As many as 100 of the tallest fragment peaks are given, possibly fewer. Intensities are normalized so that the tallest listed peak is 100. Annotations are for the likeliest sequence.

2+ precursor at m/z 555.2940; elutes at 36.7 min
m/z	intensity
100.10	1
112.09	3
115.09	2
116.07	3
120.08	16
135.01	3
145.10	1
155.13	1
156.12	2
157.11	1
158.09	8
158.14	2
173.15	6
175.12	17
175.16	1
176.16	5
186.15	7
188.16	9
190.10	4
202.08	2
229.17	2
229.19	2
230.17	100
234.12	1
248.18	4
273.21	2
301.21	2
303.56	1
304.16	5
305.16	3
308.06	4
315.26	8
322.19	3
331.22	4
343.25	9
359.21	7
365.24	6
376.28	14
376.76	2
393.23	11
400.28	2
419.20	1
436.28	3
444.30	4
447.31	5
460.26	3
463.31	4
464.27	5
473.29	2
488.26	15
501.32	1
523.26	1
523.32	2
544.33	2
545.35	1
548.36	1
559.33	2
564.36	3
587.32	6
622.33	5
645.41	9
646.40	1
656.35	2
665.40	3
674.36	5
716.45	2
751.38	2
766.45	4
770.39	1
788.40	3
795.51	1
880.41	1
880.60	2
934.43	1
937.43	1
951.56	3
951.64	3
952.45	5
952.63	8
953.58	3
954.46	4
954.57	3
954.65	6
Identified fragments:
175.12 y1
322.19 y2
523.26 y4
622.33 y5
751.38 y6
359.21 b1
488.26 b2
587.32 b3
674.36 b4
788.40 b5
157.11 y1-H2O
158.09 y1-NH3
305.16 y2-NH3
419.20 y3-NH3
656.35 b4-H2O
770.39 b5-H2O
331.22 a1
460.26 a2
559.33 a3
112.09 imm R-NH3
120.08 imm F
230.17 intact tag
Top candidate: (+229.16)-EEVSNFR
Conf.: 0.99
Close rivals: none
Modifications: a TMT 6/10/11-plex tag on the N-terminus
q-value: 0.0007
Neutral mass: 1108.573 Da
Residues the ladder does not order: none

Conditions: Organism of origin: Emiliania huxleyi. Peptides were generated by digestion with trypsin. Recorded with HCD fragmentation (instrument: Q Exactive HF).